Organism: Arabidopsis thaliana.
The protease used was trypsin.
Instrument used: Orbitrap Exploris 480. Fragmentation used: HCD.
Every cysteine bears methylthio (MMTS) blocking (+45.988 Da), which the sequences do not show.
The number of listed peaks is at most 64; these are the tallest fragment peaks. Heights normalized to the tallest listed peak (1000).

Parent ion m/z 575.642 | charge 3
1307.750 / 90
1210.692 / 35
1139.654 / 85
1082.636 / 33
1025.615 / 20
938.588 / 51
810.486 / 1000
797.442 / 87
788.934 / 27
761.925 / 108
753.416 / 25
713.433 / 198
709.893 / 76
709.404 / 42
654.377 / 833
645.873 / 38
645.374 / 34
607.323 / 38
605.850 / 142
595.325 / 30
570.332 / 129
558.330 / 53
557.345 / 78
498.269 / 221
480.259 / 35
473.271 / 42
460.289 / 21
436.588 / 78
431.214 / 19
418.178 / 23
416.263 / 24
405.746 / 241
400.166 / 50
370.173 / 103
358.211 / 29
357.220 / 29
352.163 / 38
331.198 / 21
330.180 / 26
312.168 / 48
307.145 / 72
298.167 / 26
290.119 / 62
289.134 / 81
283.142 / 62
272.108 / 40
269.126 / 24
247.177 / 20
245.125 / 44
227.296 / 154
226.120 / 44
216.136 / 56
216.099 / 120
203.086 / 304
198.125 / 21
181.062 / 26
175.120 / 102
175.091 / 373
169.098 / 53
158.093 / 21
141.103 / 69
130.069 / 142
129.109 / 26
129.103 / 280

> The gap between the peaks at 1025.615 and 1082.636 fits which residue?
The gap comes to 57.021. The residue that fits is glycine (G), residue mass 57.021.

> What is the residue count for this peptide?
Residue count: 17.

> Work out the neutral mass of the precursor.
Mass (neutral) 1723.904 Da, computed as (m/z − 1.00728) × 3.

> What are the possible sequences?
MASQPAGGSKPPTVQIR
Chance of being right: 99%

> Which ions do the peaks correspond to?
y1 175.120; y3 416.263; y6 713.433; y6^2 357.220; y7 810.486; y7^2 405.746; y8 938.588; y9 1025.615; y10 1082.636; y11 1139.654; y11^2 570.332; y12 1210.692; y12^2 605.850; y13 1307.750; y13^2 654.377; y15^2 761.925; y16^2 797.442; b2 203.086; b3 290.119; b4 418.178; y1-NH3 158.093; y13-H2O^2 645.374; y14-H2O^2 709.404; y14-NH3^2 709.893; y15-NH3^2 753.416; y16-NH3^2 788.934; b3-H2O 272.108; b4-H2O 400.166; a2 175.091; internal PA-CO 141.103; internal PA 169.098; internal QP-CO 198.125; internal SQ 216.099; internal SK 216.136; internal QP 226.120; internal PAGG 283.142; internal GGSK 330.180; internal PAGGS 370.173; internal PAGGSK 498.269; y13-H2O^2 isotope 645.873